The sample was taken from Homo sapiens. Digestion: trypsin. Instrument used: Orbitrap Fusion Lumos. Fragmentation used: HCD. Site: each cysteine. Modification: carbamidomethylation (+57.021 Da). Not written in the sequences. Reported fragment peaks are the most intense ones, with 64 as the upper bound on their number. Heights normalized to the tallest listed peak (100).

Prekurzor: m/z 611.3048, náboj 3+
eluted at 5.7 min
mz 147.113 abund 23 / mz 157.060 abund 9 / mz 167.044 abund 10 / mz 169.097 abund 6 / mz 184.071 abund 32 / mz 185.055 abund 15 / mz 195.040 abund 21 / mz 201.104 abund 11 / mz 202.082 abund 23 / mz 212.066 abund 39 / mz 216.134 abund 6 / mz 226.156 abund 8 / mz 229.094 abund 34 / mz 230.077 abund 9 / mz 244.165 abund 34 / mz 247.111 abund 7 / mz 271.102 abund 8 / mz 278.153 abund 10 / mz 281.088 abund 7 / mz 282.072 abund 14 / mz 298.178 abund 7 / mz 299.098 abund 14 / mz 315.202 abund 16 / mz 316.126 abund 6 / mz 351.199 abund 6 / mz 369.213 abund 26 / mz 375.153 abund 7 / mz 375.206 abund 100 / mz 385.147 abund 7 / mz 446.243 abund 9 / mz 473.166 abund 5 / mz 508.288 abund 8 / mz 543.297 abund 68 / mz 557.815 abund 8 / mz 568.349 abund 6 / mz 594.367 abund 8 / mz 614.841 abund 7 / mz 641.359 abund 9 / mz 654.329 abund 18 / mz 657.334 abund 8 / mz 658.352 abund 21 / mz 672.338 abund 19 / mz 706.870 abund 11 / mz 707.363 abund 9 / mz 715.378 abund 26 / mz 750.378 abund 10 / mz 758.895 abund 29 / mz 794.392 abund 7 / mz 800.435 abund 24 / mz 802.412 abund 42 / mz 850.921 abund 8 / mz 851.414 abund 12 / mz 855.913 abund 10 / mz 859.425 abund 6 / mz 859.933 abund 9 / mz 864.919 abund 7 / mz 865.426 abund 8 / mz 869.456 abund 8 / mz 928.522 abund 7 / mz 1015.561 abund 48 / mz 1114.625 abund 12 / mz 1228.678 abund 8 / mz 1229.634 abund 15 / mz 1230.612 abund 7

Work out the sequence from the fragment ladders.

The 3+ precursor at m/z 611.3048 corresponds to a neutral mass of 1830.893 Da.

y ladder as read from the C-terminus, with water plus a proton (19.018) as the base:
y1 147.113: +128.095 = K
y2 278.153: +131.040 = M
y3 375.206: +97.053 = P
y4 446.243: +71.037 = A
y5 543.297: +97.054 = P
y6 672.338: +129.041 = E
y7 800.435: +128.097 = K
y8 928.522: +128.087 = K
y9 1015.561: +87.039 = S
y10 1114.625: +99.064 = V
y11 1228.678: +114.053 = N
Spacing between the final y ion and MH+: 603.22 = unidentified residues

b series from the N-terminal end, starting value H+ (1.007):
b2 229.094: +228.087 = possibly M + P, or N + N (order not shown)
b3 316.126: +87.032 = S

The complement of y 1228.678 lies 288.10 from b 316.126: possibly C(+57.02) + Q (order not shown)

That gives {228.087}S{288.10}NVSKKEPAPMK; these steps do not settle the rest.

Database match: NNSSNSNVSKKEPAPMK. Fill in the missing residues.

NN accounts for the 228.087 gap (calc. 228.086).
SNS accounts for the 288.10 gap (calc. 288.107).
Peptide mass: 1830.889 Da (calculated).

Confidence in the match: high
Identified fragments:
y1: 147.113
y2: 278.153
y3: 375.206
y4: 446.243
y5: 543.297
y6: 672.338
y7: 800.435
y8: 928.522
y9: 1015.561
y9 2+: 508.288
y10: 1114.625
y10 2+: 557.815
y11: 1228.678
y11 2+: 614.841
y12 2+: 658.352
y13 2+: 715.378
y14 2+: 758.895
y15 2+: 802.412
y16 2+: 859.425
b2: 229.094
b3: 316.126
y6-H2O: 654.329
y13-NH3 2+: 706.870
y14-NH3 2+: 750.378
y16-NH3 2+: 850.921
b2-NH3: 212.066
b3-NH3: 299.098
b4-H2O: 385.147
int PA: 169.097
int NS-H2O: 184.071
int NS: 202.082
int SK: 216.134
int VSK: 315.202
y16 2+ 13C: 859.933